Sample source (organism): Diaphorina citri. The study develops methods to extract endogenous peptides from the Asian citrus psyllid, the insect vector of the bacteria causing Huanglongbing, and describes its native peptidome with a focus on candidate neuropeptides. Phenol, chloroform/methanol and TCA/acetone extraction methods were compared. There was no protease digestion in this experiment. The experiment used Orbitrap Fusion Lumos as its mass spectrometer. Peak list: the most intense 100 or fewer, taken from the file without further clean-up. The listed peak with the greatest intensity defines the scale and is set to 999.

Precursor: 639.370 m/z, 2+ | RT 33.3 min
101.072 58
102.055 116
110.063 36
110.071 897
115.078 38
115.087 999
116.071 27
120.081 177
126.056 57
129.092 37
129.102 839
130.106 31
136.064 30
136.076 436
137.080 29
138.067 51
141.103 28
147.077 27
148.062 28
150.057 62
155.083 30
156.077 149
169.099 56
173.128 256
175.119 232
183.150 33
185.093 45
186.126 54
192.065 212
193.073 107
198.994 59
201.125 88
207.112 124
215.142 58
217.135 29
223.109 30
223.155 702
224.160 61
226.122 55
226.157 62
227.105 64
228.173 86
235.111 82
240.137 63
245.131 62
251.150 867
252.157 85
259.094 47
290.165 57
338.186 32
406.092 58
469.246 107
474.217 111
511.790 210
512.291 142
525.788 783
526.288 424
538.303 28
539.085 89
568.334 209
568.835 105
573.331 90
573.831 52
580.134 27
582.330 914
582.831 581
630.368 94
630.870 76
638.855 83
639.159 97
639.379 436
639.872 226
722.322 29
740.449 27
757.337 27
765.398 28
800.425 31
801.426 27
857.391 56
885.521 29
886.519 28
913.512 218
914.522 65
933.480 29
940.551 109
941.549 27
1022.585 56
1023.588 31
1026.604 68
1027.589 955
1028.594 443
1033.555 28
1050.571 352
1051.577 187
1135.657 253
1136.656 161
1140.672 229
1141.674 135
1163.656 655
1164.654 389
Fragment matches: 115.09 (y1), 228.17 (y2), 940.55 (y9), 1027.59 (y10), 1140.67 (y11), 251.15 (b2), 338.19 (b3), 538.30 (b5), 469.25 (b9^2), 1050.57 (b10), 525.79 (b10^2), 1163.66 (b11), 582.33 (b11^2), 573.33 (b11-H2O^2), 223.16 (a2), 1135.66 (a11), 630.37 (prec-H2O^2), 173.13 (LS-CO internal), 201.13 (LS internal), 110.07 (immonium H), 224.16 (a2 13C), 526.29 (b10^2 13C), 573.83 (b11-H2O^2 13C), 582.83 (b11^2 13C), 630.87 (prec-H2O^2 13C), 941.55 (y9 13C), 1028.59 (y10 13C), 1051.58 (b10 13C), 1136.66 (a11 13C), 1141.67 (y11 13C), 1164.65 (b11 13C)
ID: HLSSLARDGLIP-(amid)
Reliability: 99%
Could also be: n/a
Mods: amidation on the C-terminus
Molecular formula: C56H96N18O16
Monoisotopic mass: 1276.7252 Da
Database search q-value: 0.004
Measured neutral mass: 1276.725 Da